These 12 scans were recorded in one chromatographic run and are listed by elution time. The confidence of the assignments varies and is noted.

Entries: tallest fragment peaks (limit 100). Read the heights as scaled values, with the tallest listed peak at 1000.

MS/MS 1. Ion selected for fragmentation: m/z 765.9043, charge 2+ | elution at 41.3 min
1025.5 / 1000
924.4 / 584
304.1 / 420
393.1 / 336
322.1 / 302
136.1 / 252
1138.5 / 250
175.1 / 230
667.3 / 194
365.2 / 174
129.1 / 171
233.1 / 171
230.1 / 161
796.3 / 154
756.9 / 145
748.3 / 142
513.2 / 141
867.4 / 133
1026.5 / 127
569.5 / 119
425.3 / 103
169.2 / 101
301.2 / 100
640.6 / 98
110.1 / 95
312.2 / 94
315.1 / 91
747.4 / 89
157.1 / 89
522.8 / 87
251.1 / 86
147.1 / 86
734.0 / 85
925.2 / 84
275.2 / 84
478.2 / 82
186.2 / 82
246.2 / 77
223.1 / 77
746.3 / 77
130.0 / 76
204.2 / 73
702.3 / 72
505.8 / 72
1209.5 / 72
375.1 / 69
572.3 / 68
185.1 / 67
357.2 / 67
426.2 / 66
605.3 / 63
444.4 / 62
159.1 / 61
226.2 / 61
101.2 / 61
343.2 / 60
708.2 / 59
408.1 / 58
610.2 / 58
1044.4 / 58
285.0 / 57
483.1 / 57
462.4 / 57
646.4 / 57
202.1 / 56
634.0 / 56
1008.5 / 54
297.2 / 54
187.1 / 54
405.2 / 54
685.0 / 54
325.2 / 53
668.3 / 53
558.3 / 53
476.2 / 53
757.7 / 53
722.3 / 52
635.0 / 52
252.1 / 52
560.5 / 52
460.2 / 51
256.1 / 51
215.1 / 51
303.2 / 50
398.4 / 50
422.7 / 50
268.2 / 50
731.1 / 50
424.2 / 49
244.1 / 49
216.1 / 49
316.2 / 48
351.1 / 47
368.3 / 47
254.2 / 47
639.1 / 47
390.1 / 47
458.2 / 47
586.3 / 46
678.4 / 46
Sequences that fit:
- YSAAITGAEGK[Carbamidomethyl]IHR	0.75
Fragment matches: 110.1 [H immonium]; 157.1 [y1-H2O]; 175.1 [y1]; 223.1 [a2]; 233.1 [b2-H2O]; 251.1 [b2]; 304.1 [b3-H2O]; 312.2 [y2]; 322.1 [b3]; 365.2 [a4]; 375.1 [b4-H2O]; 393.1 [b4]; 408.1 [y3-NH3]; 425.3 [y3]; 478.2 [a5]; 513.2 [y9²⁺]; 605.3 [y11²⁺]; 667.3 [y5]; 668.3 [y5 13C]; 756.9 [precursor-H2O²⁺]; 796.3 [y6]; 867.4 [y7]; 924.4 [y8]; 1008.5 [y9-NH3]; 1025.5 [y9]; 1026.5 [y9 13C]; 1138.5 [y10]; 1209.5 [y11]

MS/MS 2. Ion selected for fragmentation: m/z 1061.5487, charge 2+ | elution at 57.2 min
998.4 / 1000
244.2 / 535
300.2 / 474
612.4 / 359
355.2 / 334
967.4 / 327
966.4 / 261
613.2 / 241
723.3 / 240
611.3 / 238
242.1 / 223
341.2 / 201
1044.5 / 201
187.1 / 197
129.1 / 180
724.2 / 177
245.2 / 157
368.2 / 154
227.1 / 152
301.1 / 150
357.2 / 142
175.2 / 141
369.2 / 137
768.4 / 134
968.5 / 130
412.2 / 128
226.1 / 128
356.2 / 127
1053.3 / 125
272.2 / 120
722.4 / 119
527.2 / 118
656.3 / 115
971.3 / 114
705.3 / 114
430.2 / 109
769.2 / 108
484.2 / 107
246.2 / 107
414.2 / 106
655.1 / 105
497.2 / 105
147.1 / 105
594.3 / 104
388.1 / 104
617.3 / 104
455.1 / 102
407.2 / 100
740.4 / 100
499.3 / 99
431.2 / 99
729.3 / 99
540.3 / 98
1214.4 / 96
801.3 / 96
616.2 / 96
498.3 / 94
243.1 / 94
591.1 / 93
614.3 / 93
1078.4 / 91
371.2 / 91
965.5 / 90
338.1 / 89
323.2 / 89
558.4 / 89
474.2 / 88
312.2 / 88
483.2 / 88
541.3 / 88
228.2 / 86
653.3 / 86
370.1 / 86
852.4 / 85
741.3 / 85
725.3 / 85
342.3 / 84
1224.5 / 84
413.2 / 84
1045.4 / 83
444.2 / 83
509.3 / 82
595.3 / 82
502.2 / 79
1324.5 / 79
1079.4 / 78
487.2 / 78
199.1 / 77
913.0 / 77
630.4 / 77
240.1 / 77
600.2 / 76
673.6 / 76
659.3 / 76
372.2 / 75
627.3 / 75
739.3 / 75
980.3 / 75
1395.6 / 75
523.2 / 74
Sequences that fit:
- GEILGGMAAVEQPEKPAAQ[Deamidated]PK	0.95
Fragment matches: 129.1 [y1-H2O]; 147.1 [y1]; 187.1 [b2]; 226.1 [y2-H2O]; 227.1 [y2-NH3]; 244.2 [y2]; 272.2 [a3]; 300.2 [b3]; 355.2 [y3-H2O]; 444.2 [y4]; 499.3 [a6]; 509.3 [b6-H2O]; 527.2 [b6]; 594.3 [y6-H2O]; 612.4 [y6]; 630.4 [a7]; 729.3 [b8]; 740.4 [y7]; 852.4 [y8-NH3]; 966.4 [y9]

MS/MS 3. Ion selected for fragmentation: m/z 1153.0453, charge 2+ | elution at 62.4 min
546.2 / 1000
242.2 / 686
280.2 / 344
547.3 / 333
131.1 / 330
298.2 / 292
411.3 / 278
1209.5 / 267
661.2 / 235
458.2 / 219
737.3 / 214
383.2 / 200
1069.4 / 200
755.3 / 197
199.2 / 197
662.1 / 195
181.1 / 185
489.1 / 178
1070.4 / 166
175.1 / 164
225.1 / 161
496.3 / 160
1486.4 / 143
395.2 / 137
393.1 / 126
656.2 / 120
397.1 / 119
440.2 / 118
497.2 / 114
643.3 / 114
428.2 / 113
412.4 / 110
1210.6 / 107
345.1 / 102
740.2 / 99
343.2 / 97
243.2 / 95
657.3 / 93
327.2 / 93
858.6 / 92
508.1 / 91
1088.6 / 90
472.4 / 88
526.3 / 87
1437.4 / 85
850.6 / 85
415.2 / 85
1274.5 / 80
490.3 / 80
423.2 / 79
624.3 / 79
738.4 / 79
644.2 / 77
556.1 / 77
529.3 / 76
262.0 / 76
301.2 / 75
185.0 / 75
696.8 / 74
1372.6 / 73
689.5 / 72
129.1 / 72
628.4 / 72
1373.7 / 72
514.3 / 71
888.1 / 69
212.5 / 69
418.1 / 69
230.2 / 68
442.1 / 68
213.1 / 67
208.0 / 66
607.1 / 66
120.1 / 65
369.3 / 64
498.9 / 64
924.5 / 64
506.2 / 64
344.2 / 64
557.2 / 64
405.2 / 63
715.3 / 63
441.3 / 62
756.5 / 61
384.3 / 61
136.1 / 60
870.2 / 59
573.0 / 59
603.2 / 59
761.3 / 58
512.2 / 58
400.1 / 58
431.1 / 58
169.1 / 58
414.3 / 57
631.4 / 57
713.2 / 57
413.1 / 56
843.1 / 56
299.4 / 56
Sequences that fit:
- LQTDPTVIYGM[Oxidation]GTSYN[Deamidated]GNLSR with an M+1 precursor	0.85
Fragment matches: 136.1 [Y immonium]; 175.1 [y1]; 225.1 [b2-NH3]; 242.2 [b2]; 262.0 [y2]; 343.2 [b3]; 440.2 [b4-H2O]; 458.2 [b4]; 489.1 [y4]; 490.3 [y4 13C]; 526.3 [y10-H2O²⁺]; 546.2 [y5]; 547.3 [y5 13C]; 643.3 [y6-H2O]; 656.2 [b6]; 661.2 [y6]; 737.3 [b7-H2O]; 755.3 [b7]; 1069.4 [y10]; 1070.4 [y10 13C]; 1088.6 [b10]; 1274.5 [b12-H2O]

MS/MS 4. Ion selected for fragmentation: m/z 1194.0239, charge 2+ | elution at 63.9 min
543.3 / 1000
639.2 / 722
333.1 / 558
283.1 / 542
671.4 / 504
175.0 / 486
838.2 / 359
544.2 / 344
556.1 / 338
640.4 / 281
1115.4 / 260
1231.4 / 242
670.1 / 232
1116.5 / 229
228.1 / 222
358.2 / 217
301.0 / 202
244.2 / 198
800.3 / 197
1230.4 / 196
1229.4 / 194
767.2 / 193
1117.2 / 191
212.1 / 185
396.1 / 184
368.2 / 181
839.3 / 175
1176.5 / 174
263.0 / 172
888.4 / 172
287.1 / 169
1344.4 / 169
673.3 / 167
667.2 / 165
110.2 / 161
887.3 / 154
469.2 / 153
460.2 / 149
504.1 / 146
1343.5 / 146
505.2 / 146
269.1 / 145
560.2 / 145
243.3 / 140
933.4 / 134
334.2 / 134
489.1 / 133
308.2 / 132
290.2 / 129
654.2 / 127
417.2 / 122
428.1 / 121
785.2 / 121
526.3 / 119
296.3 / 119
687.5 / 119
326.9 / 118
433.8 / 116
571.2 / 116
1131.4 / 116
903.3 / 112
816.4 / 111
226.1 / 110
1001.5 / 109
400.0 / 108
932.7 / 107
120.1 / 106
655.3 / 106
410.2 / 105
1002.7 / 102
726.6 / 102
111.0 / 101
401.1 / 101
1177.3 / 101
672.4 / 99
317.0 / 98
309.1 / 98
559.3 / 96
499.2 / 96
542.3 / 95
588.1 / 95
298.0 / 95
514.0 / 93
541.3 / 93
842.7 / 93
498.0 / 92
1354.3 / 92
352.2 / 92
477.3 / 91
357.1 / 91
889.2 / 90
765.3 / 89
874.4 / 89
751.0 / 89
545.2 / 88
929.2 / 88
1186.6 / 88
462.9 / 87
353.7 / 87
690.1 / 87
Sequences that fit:
- RSGVVC[Carbamidomethyl]FSSNYELYADM[Dioxidation]SNR	0.35
Fragment matches: 120.1 [F immonium]; 175.0 [y1]; 226.1 [b2-H2O]; 244.2 [b2]; 283.1 [b3-H2O]; 301.0 [b3]; 358.2 [y3-H2O]; 400.0 [b4]; 499.2 [b5]; 654.2 [y5]; 888.4 [y7]; 1001.5 [y8]

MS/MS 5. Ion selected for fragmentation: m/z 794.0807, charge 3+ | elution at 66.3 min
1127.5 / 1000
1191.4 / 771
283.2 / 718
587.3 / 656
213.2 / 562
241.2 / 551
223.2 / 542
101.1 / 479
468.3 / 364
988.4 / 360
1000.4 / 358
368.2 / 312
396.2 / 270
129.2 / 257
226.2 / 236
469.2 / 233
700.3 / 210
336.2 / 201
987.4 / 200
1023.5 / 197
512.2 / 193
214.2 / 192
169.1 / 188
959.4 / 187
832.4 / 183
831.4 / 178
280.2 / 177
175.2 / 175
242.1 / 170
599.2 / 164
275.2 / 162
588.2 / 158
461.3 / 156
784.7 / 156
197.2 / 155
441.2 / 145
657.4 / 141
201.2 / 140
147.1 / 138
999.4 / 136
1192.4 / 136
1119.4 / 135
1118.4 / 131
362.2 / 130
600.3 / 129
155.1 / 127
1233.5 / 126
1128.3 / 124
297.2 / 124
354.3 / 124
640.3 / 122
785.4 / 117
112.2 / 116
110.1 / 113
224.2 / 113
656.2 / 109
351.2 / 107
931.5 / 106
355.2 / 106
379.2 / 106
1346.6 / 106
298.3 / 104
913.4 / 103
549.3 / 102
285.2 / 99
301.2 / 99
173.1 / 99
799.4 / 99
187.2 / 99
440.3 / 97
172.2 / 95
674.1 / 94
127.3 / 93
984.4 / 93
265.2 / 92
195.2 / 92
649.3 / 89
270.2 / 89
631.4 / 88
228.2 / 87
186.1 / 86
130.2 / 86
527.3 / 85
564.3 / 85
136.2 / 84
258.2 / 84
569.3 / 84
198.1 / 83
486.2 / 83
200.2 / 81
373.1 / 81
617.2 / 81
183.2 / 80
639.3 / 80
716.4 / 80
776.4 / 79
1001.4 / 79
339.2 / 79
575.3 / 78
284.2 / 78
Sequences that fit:
- SQ[Deamidated]TVHFQGNPVTVANVIPQAGSK	0.65
- SQTVHFQ[Deamidated]GNPVTVANVIPQAGSK	0.10
- SQTVHFQGN[Deamidated]PVTVANVIPQAGSK	0.10
Too few site-determining ions to place the modification firmly.
Fragment matches for the first candidate: 110.1 [H immonium]; 147.1 [y1]; 362.2 [y4]; 549.3 [b10²⁺]; 569.3 [y6-H2O]; 587.3 [y6]; 588.2 [y6 13C]; 649.3 [b12²⁺]; 700.3 [y7]; 776.4 [y16²⁺]; 799.4 [y8]; 913.4 [y9]; 984.4 [y10]; 1000.4 [b9]; 1001.4 [b9 13C]

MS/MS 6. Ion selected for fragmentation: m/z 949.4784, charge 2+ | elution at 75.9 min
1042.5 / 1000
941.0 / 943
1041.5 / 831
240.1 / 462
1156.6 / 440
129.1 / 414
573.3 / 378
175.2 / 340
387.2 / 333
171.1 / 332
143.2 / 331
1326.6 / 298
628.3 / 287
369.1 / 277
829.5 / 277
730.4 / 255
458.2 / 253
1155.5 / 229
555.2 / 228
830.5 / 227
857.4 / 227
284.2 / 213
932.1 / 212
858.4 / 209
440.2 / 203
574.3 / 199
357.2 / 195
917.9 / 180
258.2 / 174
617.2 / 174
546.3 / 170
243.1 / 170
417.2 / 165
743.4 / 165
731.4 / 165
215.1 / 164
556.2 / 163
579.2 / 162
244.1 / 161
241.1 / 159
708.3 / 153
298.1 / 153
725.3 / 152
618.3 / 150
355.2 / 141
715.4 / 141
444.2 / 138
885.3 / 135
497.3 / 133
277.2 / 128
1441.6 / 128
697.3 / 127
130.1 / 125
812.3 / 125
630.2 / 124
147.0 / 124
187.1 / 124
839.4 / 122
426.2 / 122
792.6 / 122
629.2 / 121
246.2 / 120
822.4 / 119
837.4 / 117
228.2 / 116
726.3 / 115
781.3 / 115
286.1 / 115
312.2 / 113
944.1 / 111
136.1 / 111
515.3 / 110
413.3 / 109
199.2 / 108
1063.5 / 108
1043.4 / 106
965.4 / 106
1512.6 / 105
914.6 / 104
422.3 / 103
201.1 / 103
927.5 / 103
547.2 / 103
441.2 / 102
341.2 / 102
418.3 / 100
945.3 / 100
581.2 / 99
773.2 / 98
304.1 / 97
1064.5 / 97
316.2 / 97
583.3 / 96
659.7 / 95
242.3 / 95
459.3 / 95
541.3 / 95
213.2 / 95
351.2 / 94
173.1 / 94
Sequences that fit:
- EKEAN[Deamidated]GLNPDVLAEIER	0.98
Fragment matches: 175.2 [y1]; 240.1 [b2-H2O]; 258.2 [b2]; 286.1 [y2-H2O]; 304.1 [y2]; 369.1 [b3-H2O]; 387.2 [b3]; 417.2 [y3]; 440.2 [b4-H2O]; 458.2 [b4]; 459.3 [b4 13C]; 546.3 [y4]; 555.2 [b5-H2O]; 573.3 [b5]; 617.2 [y5]; 630.2 [b6]; 715.4 [a7]; 725.3 [b7-H2O]; 730.4 [y6]; 743.4 [b7]; 829.5 [y7]; 839.4 [b8-H2O]; 857.4 [b8]; 927.5 [y8-NH3]; 1041.5 [y9]; 1155.5 [y10]

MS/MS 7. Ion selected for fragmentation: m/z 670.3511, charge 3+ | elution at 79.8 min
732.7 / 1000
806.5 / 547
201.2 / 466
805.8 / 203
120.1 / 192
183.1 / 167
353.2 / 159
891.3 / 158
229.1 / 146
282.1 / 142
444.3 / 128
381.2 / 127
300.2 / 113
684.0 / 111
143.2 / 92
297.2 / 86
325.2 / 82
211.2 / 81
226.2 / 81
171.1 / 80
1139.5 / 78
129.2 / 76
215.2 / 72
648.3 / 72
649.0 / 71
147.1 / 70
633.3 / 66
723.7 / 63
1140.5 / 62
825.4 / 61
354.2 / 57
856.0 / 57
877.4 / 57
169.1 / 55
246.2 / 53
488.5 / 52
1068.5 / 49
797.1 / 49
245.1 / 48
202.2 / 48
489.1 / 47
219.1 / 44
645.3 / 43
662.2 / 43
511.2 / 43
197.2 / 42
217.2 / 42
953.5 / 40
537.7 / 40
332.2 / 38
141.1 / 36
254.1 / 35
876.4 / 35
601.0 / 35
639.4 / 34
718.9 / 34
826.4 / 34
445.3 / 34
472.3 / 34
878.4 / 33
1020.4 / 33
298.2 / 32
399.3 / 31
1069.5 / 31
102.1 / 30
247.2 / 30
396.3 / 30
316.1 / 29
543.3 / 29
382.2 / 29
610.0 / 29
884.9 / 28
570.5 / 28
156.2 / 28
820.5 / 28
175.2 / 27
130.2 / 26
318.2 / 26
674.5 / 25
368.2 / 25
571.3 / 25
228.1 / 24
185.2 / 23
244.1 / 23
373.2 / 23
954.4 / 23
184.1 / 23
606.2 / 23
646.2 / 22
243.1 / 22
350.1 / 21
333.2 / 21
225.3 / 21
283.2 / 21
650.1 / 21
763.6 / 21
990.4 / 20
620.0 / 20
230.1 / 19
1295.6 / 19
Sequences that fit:
- EVAVFPAGVADKYW[Dioxidation]PTVK	0.90
Fragment matches: 102.1 [a1]; 120.1 [F immonium]; 147.1 [y1]; 201.2 [a2]; 211.2 [b2-H2O]; 229.1 [b2]; 246.2 [y2]; 282.1 [b3-H2O]; 300.2 [b3]; 381.2 [b4-H2O]; 382.2 [b4-H2O 13C]; 399.3 [b4]; 444.3 [y4]; 445.3 [y4 13C]; 620.0 [y10²⁺]; 648.3 [y11²⁺]; 662.2 [y5]; 684.0 [y12²⁺]; 732.7 [y13²⁺]; 805.8 [y14²⁺]; 825.4 [y6]; 826.4 [y6 13C]; 891.3 [y16²⁺]; 953.5 [y7]; 954.4 [y7 13C]; 1068.5 [y8]; 1069.5 [y8 13C]; 1139.5 [y9]; 1140.5 [y9 13C]; 1295.6 [y11]

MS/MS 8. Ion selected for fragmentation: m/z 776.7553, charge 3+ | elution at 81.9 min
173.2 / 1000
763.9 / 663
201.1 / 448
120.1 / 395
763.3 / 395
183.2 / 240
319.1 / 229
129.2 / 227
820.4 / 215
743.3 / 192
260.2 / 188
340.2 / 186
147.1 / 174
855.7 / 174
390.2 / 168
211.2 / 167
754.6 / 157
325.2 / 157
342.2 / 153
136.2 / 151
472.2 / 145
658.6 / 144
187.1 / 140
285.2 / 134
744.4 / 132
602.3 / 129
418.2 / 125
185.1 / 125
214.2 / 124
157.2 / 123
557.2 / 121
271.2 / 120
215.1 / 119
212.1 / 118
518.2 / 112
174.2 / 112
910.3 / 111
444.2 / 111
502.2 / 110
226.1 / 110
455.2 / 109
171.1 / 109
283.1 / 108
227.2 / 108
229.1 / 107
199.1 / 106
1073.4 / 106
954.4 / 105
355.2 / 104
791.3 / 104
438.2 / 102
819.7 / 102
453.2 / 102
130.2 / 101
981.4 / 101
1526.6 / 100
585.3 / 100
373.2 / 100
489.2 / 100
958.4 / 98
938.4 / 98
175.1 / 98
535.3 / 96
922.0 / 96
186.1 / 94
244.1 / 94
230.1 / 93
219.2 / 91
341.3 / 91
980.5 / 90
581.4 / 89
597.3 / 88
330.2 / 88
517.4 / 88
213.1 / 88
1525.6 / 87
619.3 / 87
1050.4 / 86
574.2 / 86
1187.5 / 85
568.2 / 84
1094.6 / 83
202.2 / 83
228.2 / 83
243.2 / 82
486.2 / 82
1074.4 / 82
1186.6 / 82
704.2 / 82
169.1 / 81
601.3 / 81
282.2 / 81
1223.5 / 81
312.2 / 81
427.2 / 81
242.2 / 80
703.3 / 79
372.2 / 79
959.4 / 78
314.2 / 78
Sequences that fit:
- TVFGNVALPLELDNTPKEEIK with an M+1 precursor	0.95
Fragment matches: 120.1 [F immonium]; 129.2 [y1-H2O]; 147.1 [y1]; 173.2 [a2]; 183.2 [b2-H2O]; 201.1 [b2]; 242.2 [y2-H2O]; 243.2 [y2-NH3]; 260.2 [y2]; 330.2 [b3-H2O]; 502.2 [b5-NH3]; 518.2 [y4]; 601.3 [b6-NH3]; 658.6 [y11²⁺]; 743.3 [y6]; 763.3 [y13²⁺]; 855.7 [y15²⁺]; 958.4 [y8]; 1073.4 [y9]; 1074.4 [y9 13C]; 1186.6 [y10]; 1525.6 [y13]; 1526.6 [y13 13C]

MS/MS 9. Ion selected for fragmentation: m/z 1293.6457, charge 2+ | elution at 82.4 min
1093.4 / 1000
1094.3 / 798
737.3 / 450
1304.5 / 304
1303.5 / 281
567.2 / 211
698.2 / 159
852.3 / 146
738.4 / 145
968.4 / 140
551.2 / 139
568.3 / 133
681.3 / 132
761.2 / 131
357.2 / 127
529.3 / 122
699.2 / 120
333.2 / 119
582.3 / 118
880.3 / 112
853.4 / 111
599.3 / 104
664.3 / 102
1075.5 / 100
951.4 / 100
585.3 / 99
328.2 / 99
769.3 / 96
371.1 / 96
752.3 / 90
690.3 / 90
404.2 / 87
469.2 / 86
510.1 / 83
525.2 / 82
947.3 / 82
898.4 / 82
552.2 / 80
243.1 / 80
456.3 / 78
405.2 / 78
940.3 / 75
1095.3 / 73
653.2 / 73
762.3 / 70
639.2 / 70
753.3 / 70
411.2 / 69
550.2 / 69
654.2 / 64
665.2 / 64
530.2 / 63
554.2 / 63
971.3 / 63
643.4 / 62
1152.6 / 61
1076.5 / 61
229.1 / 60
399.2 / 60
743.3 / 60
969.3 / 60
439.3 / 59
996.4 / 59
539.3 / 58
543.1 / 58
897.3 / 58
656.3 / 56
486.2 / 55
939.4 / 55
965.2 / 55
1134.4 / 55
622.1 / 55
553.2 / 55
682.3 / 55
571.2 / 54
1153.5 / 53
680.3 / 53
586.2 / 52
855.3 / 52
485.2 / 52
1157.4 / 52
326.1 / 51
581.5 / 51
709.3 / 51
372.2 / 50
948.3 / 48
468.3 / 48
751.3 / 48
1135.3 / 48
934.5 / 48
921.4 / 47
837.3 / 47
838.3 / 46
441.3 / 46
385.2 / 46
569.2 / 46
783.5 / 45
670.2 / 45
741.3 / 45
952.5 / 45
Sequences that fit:
- IEQNNVAQATTIPIPGSN[Deamidated]GEFAWK	0.95
Fragment matches: 243.1 [b2]; 333.2 [y2]; 371.1 [b3]; 404.2 [y3]; 468.3 [b4-NH3]; 485.2 [b4]; 551.2 [y4]; 571.2 [a5]; 582.3 [b5-NH3]; 599.3 [b5]; 681.3 [b6-NH3]; 682.3 [b6-NH3 13C]; 698.2 [b6]; 737.3 [y6]; 738.4 [y6 13C]; 741.3 [a7]; 751.3 [b7-H2O]; 752.3 [b7-NH3]; 769.3 [b7]; 852.3 [y7]; 880.3 [b8-NH3]; 897.3 [b8]; 921.4 [y8-H2O]; 939.4 [y8]; 951.4 [b9-NH3]; 952.5 [b9-NH3 13C]; 968.4 [b9]; 969.3 [b9 13C]; 996.4 [y9]; 1075.5 [y10-H2O]; 1093.4 [y10]; 1094.3 [y10 13C]; 1152.6 [b11-H2O]; 1303.5 [y12]

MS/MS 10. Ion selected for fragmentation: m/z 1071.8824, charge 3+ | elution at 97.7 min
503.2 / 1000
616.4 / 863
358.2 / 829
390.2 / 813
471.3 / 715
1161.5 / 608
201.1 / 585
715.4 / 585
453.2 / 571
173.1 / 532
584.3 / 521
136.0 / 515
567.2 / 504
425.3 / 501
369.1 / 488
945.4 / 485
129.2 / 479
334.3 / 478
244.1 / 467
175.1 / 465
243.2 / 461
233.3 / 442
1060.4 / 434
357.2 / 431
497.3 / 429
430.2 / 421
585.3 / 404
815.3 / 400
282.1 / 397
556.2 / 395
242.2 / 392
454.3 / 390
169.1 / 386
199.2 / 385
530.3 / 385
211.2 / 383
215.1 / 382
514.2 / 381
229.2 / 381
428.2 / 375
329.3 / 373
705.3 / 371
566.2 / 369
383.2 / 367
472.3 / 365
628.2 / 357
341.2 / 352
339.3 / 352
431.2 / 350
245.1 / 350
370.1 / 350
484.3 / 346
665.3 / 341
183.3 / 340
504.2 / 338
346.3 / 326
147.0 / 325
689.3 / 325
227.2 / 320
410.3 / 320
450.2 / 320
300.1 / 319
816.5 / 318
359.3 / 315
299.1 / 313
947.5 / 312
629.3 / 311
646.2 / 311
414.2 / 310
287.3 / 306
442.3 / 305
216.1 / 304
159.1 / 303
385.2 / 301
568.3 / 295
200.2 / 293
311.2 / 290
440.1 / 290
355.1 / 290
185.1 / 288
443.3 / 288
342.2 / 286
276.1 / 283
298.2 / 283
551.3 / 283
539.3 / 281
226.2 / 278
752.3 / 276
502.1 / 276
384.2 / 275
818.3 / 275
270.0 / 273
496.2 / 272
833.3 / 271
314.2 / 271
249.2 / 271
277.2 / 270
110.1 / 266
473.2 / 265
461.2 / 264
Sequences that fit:
- INTAALPAPIATLSN[Deamidated]GETEWTDETVILNTR with an M+1 precursor	0.90
Fragment matches: 159.1 [W immonium]; 175.1 [y1]; 276.1 [y2]; 311.2 [b3-H2O]; 390.2 [y3]; 471.3 [b5]; 503.2 [y4]; 504.2 [y4 13C]; 584.3 [b6]; 616.4 [y5]; 715.4 [y6]; 752.3 [b8]; 818.3 [b17²⁺]; 945.4 [y8]; 1060.4 [y9]; 1161.5 [y10]

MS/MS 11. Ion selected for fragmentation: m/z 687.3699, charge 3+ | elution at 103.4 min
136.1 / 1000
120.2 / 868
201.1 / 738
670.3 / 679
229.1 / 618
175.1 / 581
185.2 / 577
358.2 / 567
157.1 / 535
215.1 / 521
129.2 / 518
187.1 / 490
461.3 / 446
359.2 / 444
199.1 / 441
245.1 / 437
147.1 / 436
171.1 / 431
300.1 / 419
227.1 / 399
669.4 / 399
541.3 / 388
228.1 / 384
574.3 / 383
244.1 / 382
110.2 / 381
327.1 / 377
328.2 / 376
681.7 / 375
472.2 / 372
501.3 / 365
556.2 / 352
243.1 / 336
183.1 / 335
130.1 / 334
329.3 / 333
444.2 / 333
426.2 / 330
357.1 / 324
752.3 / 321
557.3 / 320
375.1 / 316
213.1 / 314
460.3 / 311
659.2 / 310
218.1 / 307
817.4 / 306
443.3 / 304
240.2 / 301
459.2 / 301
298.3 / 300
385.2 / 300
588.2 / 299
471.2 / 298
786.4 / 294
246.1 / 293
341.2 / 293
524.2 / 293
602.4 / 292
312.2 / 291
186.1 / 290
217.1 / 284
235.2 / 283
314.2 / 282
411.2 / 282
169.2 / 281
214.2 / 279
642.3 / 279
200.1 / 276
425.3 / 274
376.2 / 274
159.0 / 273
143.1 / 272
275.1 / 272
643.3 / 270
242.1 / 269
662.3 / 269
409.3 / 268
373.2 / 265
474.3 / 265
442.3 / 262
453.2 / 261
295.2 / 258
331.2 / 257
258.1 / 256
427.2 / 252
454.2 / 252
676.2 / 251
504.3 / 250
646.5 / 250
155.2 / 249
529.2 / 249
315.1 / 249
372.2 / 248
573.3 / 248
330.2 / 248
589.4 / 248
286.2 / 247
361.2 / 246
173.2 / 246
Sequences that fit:
- QVTPLIPEAQPAPQQWQK with an M+1 precursor	0.60
- Q[Deamidated]VTPLIPEAQPAPQQWQK	0.35
Deamidation and a 13C precursor both add about 1 Da.
Fragment matches for the first candidate: 147.1 [y1]; 159.0 [W immonium]; 258.1 [y2-NH3]; 275.1 [y2]; 426.2 [b4]; 461.3 [y3]; 556.2 [y9²⁺]; 817.4 [y14²⁺]

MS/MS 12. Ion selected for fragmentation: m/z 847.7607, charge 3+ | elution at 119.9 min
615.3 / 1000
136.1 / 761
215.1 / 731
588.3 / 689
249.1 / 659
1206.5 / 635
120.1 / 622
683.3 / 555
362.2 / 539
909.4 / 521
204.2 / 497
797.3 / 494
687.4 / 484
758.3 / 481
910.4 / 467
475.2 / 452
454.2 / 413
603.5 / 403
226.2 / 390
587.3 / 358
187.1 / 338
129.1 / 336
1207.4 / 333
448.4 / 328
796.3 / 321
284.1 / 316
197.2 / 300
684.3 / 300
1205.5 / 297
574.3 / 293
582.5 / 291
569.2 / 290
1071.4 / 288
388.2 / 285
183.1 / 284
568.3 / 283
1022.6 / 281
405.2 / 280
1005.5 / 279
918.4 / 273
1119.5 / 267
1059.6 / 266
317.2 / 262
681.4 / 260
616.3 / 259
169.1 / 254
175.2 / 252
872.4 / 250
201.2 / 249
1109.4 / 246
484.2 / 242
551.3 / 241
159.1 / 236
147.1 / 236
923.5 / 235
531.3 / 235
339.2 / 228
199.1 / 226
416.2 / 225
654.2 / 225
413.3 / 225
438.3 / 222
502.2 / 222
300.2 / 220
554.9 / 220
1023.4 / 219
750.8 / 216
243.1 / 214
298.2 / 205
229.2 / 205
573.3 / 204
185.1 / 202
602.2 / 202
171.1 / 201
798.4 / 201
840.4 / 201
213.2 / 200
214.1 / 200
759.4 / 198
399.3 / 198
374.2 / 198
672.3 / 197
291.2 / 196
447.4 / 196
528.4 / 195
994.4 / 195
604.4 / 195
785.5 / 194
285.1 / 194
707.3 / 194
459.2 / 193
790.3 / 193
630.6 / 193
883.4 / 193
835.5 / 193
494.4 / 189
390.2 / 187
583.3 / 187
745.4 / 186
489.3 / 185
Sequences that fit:
- TM[Oxidation]IPGVPQIDAESYILIDYNSGK with an M+1 precursor	0.99
Fragment matches: 129.1 [y1-H2O]; 136.1 [Y immonium]; 147.1 [y1]; 204.2 [y2]; 249.1 [b2]; 291.2 [y3]; 362.2 [b3]; 388.2 [y4-NH3]; 405.2 [y4]; 459.2 [b4]; 568.3 [y5]; 615.3 [b6]; 616.3 [b6 13C]; 683.3 [y6]; 684.3 [y6 13C]; 796.3 [y7]; 840.4 [b8]; 909.4 [y8]; 1022.6 [y9]; 1023.4 [y9 13C]; 1059.6 [b19-H2O²⁺]

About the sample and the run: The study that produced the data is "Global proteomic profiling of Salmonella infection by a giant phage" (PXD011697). organism=Salmonella phage SPN3US. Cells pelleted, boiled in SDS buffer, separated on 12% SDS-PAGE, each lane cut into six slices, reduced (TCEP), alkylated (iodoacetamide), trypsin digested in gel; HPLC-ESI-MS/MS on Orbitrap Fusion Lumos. Peptides were produced with trypsin as the protease. Mass spectrometer used: Orbitrap Fusion Lumos. Fragments were measured at unit resolution, so match them within 0.5 m/z.